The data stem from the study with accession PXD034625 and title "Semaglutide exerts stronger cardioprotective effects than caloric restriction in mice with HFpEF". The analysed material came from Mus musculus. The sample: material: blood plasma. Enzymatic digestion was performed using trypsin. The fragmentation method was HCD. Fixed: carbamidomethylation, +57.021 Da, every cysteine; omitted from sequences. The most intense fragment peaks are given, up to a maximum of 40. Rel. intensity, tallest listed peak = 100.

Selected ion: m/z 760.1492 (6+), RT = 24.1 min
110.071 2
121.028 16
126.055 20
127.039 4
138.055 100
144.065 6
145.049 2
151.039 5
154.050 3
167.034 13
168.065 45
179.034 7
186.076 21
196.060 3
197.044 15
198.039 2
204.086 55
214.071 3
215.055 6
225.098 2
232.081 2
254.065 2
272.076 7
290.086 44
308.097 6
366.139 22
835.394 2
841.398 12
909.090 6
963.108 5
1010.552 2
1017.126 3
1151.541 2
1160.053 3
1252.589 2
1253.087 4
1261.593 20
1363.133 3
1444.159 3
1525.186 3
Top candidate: unassigned
Measured neutral mass: 4554.852 Da